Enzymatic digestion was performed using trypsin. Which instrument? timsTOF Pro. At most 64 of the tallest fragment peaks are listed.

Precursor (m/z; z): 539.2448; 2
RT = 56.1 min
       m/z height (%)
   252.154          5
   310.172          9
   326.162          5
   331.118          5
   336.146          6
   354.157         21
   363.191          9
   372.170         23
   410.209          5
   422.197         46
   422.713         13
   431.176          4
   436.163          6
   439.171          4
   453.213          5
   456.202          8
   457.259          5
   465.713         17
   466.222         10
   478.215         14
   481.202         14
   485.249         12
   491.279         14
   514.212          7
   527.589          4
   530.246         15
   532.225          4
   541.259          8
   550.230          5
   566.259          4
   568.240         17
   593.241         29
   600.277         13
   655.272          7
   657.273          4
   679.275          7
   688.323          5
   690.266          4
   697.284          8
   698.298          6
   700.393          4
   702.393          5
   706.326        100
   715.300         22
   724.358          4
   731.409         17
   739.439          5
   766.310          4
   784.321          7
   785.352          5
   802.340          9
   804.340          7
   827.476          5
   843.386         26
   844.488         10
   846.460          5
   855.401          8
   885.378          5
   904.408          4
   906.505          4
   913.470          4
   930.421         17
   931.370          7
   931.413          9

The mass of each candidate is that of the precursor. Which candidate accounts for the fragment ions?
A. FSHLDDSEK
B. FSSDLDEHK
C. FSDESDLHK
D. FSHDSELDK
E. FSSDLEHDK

Option: A; peptide: FSHLDDSEK. Matched b and y ions stand at 14 for A, 5 for B, 5 for C, 7 for D and 5 for E.

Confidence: 99%
Assignments: 363.19 is y3 | 478.22 is y4 | 593.24 is y5 | 706.33 is y6 | 843.39 is y7 | 422.20 is y7++ | 930.42 is y8 | 465.71 is y8++ | 372.17 is b3 | 485.25 is b4 | 600.28 is b5 | 715.30 is b6 | 802.34 is b7 | 931.37 is b8 | 688.32 is y6-H2O | 354.16 is b3-H2O | 697.28 is b6-H2O | 784.32 is b7-H2O | 457.26 is a4 | 530.25 is p-H2O++ | 431.18 is int LDDS | 453.21 is int SHLD | 481.20 is int HLDD